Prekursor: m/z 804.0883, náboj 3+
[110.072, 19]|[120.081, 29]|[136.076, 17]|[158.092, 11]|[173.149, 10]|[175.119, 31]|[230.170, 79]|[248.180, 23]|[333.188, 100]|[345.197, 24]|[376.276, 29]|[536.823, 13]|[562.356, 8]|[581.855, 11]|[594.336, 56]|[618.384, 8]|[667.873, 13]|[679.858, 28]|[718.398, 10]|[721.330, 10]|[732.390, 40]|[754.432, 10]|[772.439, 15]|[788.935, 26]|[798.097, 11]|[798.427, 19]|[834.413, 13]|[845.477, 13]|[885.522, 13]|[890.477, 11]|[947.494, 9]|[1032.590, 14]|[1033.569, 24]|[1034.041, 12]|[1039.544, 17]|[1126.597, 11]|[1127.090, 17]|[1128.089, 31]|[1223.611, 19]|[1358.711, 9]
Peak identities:
m/z 333.188: y3
m/z 230.170: intact tag
m/z 594.336: b6(2+)
m/z 732.390: b8(2+)
m/z 175.119: y1
m/z 120.081: immonium F
m/z 788.935: b9(2+)
m/z 345.197: b1
m/z 1223.611: y10
m/z 798.427: p-H2O(3+) 13C
m/z 1039.544: b13(2+)
m/z 667.873: b7(2+)
m/z 536.823: b5(2+)
m/z 845.477: b10(2+)
m/z 834.413: y7
m/z 158.092: y1-NH3
m/z 798.097: p-H2O(3+)
m/z 721.330: y6
m/z 947.494: y8
Best match: [TMT6plex]-DLK[TMT6plex]QEDFELLC[Carbamidomethyl]LDGTR (90%)
PTMs: a TMT 6/10/11-plex tag on the N-terminus, a TMT 6/10/11-plex tag on K3 and carbamidomethylation on C11
Formula: C99[13C]8H174N24[15N]2O34S
Precursor mass error: -7.7 ppm
Backbone bonds with an ion: 9 of 15

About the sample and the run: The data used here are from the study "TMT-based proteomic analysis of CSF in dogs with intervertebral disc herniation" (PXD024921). Source organism: Canis lupus familiaris. Conditions of this sample: material: cerebrospinal fluid; multiplexed groups: intervertebral disc herniation and healthy control, with pooled internal standard. Proteolysis was carried out with trypsin. The instrument in this experiment was Q Exactive Plus.